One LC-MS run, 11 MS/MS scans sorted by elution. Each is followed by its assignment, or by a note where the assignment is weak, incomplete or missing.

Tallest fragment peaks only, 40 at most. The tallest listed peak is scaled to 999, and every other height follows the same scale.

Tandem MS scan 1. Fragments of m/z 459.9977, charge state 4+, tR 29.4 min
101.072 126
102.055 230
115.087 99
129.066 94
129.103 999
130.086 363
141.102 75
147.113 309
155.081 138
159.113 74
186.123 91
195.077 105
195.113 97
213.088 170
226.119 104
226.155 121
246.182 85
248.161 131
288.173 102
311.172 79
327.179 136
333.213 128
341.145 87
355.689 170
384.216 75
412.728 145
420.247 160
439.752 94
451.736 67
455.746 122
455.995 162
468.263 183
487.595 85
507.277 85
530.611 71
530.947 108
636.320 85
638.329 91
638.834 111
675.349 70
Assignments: 101.072 imm. Q | 102.055 imm. E | 129.103 y1-H2O+ | 130.086 y1-NH3+ | 147.113 y1+ | 248.161 y2+ | 327.179 b5++ | 341.145 internal PEN | 451.736 y8++ | 455.746 parent-NH3++++ | 455.995 parent-NH3++++ isotope | 468.263 b7++ | 487.595 b12+++ | 530.611 b13+++ | 530.947 b13+++ isotope | 636.320 b5-NH3+ | 638.329 b10++ | 638.834 b10++ isotope
Hits:
1) RRPENPK(+57.02)PQDGKETK (prob. 0.25)
2) (+57.02)-RRPENPKPQDGKETK (prob. 0.05)

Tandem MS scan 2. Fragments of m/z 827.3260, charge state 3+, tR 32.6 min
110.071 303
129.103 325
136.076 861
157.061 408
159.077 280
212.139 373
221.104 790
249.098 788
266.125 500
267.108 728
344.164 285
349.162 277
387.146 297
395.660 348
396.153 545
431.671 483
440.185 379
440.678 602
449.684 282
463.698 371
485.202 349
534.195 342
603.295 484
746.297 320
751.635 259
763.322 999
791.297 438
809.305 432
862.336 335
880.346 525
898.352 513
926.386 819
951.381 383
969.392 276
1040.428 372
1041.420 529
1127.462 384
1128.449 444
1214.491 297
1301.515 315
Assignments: nothing assigned
Hits: no peptide assigned

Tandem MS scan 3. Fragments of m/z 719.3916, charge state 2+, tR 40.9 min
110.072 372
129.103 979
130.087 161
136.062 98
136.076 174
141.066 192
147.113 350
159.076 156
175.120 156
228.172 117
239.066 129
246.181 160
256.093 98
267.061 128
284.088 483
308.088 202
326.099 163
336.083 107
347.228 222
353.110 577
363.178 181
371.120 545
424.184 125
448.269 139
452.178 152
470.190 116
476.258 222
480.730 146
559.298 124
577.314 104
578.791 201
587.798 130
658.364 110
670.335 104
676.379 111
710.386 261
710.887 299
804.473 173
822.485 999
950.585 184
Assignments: 110.072 imm. H | 129.103 y1-H2O+ | 130.087 y1-NH3+ | 147.113 y1+ | 159.076 a1+ | 228.172 y2-H2O+ | 246.181 y2+ | 284.088 b2-H2O+ | 347.228 y3+ | 363.178 internal PGAH | 371.120 b3-H2O+ | 470.190 b4-H2O+ | 480.730 b9-H2O++ | 577.314 internal PGAHLT | 587.798 b11-H2O++ | 710.386 parent-H2O++ | 710.887 parent-H2O++ isotope | 804.473 y8-H2O+ | 822.485 y8+ | 950.585 y9+
Hits:
1) (+57.02)-EDSVKPGAHLTVK (prob. 0.15)
2) E(+57.02)DSVKPGAHLTVK (prob. 0.15)
3) ED(+57.02)SVKPGAHLTVK (prob. 0.10)

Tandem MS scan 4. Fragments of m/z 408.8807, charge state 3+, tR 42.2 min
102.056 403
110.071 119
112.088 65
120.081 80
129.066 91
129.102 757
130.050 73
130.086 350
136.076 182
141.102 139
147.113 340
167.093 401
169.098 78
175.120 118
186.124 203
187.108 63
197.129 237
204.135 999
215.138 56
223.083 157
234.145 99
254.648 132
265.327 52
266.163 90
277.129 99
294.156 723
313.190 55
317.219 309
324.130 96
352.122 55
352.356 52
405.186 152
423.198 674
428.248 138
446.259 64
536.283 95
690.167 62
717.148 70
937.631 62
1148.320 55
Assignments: 102.056 imm. E | 110.071 imm. H | 129.102 y1-H2O+ | 130.086 y1-NH3+ | 147.113 y1+ | 186.124 y2-H2O+ | 187.108 y2-NH3+ | 204.135 y2+ | 266.163 a2+ | 294.156 b2+ | 317.219 y3+ | 324.130 internal H(+57.02)E | 405.186 b3-H2O+ | 423.198 b3+ | 428.248 y4-H2O+ | 446.259 y4+ | 536.283 b4+
Hits:
1) VH(+57.02)ELNEEIGK (prob. 0.35)
2) (+57.02)-VHELNEEIGK (prob. 0.35)

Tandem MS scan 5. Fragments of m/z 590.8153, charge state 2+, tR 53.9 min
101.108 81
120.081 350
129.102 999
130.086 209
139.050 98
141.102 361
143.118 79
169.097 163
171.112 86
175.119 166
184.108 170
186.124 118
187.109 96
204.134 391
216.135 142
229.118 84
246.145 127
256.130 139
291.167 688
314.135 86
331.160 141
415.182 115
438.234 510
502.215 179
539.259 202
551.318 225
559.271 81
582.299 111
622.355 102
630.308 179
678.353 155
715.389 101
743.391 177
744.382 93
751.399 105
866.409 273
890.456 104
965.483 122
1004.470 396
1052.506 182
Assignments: nothing assigned
Hits: no confident match

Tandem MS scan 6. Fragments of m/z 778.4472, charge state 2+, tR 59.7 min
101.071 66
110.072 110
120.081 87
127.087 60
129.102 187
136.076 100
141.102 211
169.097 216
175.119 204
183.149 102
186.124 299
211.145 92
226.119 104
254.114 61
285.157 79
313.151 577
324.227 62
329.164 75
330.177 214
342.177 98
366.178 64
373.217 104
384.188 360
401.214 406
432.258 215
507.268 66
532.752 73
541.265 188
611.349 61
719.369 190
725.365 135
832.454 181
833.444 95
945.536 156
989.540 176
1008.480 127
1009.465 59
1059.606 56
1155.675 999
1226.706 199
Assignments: 141.102 internal AP-CO | 169.097 internal AP | 175.119 y1+ | 183.149 internal PI-CO | 186.124 internal GK | 211.145 internal PI | 313.151 b3-NH3+ | 324.227 internal PIL | 330.177 b3+ | 373.217 a4+ | 384.188 b4-NH3+ | 401.214 b4+ | 432.258 y4+ | 611.349 b6+ | 719.369 y7+ | 832.454 y8+ | 945.536 y9+ | 1155.675 y11+ | 1226.706 y12+
Hits:
1) (+57.02)-SGKAPILIATDVASR (prob. 0.65)
2) SGK(+57.02)APILIATDVASR (prob. 0.10)

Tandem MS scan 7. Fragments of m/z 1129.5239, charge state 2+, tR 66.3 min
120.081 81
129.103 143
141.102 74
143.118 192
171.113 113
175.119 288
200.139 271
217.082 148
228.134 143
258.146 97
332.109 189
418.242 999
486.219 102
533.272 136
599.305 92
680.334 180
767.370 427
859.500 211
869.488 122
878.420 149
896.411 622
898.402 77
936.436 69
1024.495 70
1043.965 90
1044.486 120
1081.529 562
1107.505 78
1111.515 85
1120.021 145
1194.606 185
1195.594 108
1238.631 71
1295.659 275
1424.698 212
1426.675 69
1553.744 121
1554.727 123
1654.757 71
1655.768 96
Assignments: 120.081 imm. F | 143.118 a2+ | 171.113 b2+ | 175.119 y1+ | 217.082 internal SE | 258.146 b3+ | 332.109 internal SED | 418.242 y4+ | 533.272 y5+ | 680.334 y6+ | 767.370 y7+ | 896.411 y8+ | 936.436 y16++ | 1044.486 y18++ | 1195.594 y10+ | 1554.727 y13+ | 1655.768 y14+
Hits:
1) GLSEDTTEETLK(+58.01)ESFDGSVR (prob. 0.50)

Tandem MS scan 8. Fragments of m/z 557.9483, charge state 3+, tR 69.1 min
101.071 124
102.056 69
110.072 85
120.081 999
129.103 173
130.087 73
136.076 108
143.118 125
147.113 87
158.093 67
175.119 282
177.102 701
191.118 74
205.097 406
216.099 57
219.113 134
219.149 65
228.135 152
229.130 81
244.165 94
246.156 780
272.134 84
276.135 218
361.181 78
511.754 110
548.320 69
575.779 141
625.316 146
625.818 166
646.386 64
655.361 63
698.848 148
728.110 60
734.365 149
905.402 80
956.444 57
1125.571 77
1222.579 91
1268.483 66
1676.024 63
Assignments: 101.071 imm. Q | 102.056 imm. E | 120.081 imm. F | 136.076 imm. Y | 158.093 y1-NH3+ | 175.119 y1+ | 177.102 a2+ | 191.118 internal FA-CO | 205.097 b2+ | 219.113 internal FA | 228.135 internal VQ | 229.130 y2-NH3+ | 246.156 y2+ | 272.134 internal RN(+0.98) | 276.135 b3+ | 361.181 y3+ | 511.754 y8++ | 575.779 y9++ | 625.316 y10++ | 625.818 y10++ isotope | 698.848 y11++ | 734.365 y12++
Hits:
1) GFAFVQYVNERN(+0.98)AR (prob. 0.99)

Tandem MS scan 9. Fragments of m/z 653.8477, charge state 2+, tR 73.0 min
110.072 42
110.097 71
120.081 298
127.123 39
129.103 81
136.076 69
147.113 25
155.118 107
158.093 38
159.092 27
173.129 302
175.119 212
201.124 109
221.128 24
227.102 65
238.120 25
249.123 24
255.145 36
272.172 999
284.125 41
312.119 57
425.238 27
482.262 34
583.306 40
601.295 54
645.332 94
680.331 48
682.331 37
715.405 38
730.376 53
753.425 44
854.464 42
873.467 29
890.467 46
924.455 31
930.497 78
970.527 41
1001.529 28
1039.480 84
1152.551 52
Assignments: 127.123 a1+ | 136.076 imm. Y | 155.118 b1+ | 158.093 y1-NH3+ | 159.092 imm. W | 175.119 y1+ | 645.332 parent-NH3++ | 682.331 y5+ | 924.455 y7+ | 1039.480 y8+ | 1152.551 y9+
Hits:
1) (+26.02)-KLDELYGTWR (prob. 0.85)

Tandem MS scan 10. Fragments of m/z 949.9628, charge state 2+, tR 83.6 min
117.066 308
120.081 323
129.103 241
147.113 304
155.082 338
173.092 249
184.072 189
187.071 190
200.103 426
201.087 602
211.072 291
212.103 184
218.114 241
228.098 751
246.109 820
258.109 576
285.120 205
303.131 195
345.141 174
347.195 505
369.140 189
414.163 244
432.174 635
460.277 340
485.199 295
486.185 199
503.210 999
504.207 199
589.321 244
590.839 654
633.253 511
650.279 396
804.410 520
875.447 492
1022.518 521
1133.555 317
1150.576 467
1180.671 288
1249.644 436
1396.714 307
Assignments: 117.066 a1+ | 120.081 imm. F | 129.103 y1-H2O+ | 147.113 y1+ | 173.092 internal EA-CO | 187.071 internal GE | 201.087 internal EA | 218.114 a2+ | 228.098 b2-H2O+ | 246.109 b2+ | 258.109 internal QE | 285.120 b3-H2O+ | 303.131 b3+ | 345.141 internal SQE | 347.195 y3+ | 414.163 b4-H2O+ | 432.174 b4+ | 460.277 y4+ | 485.199 b5-H2O+ | 503.210 b5+ | 589.321 y5+ | 650.279 b6+ | 804.410 y7+ | 875.447 y8+ | 1022.518 y9+ | 1133.555 y10-NH3+ | 1150.576 y10+ | 1249.644 y11+ | 1396.714 y12+
Hits:
1) (+57.02)-STGEAFVQFASQEIAEK (prob. 0.50)

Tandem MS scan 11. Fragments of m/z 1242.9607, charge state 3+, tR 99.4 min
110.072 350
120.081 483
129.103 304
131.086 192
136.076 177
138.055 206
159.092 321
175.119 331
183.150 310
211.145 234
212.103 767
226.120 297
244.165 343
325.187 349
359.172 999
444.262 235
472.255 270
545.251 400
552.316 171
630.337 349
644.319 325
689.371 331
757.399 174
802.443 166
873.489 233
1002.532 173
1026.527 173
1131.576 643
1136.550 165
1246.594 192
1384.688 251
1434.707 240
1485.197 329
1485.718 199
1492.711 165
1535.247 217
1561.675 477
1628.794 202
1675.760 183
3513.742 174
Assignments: 110.072 imm. H | 120.081 imm. F | 136.076 imm. Y | 159.092 imm. W | 175.119 y1+ | 183.150 a2+ | 211.145 b2+ | 212.103 internal PN | 226.120 internal PQ | 325.187 b3+ | 359.172 internal PNF | 444.262 a4+ | 472.255 b4+ | 545.251 internal PNFW | 552.316 y4+ | 644.319 internal PNFWV | 689.371 y5+ | 757.399 b6+ | 802.443 y6+ | 873.489 y7+ | 1002.532 y8+ | 1131.576 y9+ | 1246.594 y10+ | 1384.688 y24++ | 1485.718 y26++ | 1535.247 y27++
Hits:
1) IPNFWVTTFVN(+0.98)HPQVSALLGEEDEEALHYLTR (prob. 0.30)
2) IPNFWVTTFVNHPQVSALLGEEDEEALHYLTR picked at isotope +1 (prob. 0.05)
3) IPNFWVTTFVNHPQ(+0.98)VSALLGEEDEEALHYLTR (prob. 0.05)

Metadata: The study's record names Escherichia coli and Homo sapiens. UV crosslinking of cells, OOPS interface enrichment of RNA-protein complexes, RNase release of proteins, tryptic digestion; nanoLC C18 50 cm, data-dependent top-20 HCD on Q Exactive (HEK293) or Orbitrap Lumos. Sample details: strain: HEK-293; material: cells; method: Q Exactive, data-dependent HCD, unlabeled. The peptides come from proteins digested with trypsin. Fragmentation | HCD.